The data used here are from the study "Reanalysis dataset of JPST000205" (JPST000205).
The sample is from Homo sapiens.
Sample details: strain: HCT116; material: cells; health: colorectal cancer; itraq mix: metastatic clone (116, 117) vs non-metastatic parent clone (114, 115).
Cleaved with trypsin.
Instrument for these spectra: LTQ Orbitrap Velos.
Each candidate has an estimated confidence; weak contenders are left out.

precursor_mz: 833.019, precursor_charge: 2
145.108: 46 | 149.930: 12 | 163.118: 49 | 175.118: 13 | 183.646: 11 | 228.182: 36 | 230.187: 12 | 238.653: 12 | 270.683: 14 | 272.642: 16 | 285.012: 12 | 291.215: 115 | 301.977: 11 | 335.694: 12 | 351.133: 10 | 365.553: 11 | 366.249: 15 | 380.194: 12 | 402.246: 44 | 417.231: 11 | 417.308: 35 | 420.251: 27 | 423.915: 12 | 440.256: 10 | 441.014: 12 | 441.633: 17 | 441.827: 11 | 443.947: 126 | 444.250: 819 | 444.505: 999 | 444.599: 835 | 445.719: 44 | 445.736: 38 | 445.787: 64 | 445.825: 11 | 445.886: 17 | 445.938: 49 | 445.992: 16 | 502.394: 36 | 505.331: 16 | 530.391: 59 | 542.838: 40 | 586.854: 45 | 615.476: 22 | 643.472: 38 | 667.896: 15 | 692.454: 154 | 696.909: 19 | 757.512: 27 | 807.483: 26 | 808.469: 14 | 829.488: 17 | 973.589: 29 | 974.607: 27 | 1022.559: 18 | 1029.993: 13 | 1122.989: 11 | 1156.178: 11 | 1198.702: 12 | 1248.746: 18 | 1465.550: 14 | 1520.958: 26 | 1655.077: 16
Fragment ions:
291.215 → y1 +K[iTRAQ4plex]
420.251 → y2 +E
692.454 → y3 +K[iTRAQ4plex]
807.483 → y4 +D
1022.559 → y6 +NT
1248.746 → y8 +LI
417.308 → b1 +[iTRAQ4plex]-K[iTRAQ4plex]
530.391 → b2 +L
643.472 → b3 +I
757.512 → b4 +N
973.589 → b6 +TD
402.246 → y2-18
502.394 → a2
615.476 → a3
145.108 → cleaved tag
Peptide candidates:
1. [iTRAQ4plex]-K[iTRAQ4plex]LINTDK[iTRAQ4plex]EK[iTRAQ4plex] | 0.90
Modifications: an iTRAQ 4-plex tag on the N-terminus, an iTRAQ 4-plex tag on K1, an iTRAQ 4-plex tag on K7 and an iTRAQ 4-plex tag on K9 | Monoisotopic mass: 1664.0320 Da | Intensity explained: 16% | Backbone bonds with an ion: 8 of 8 | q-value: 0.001 | Measured neutral mass: 1664.023 Da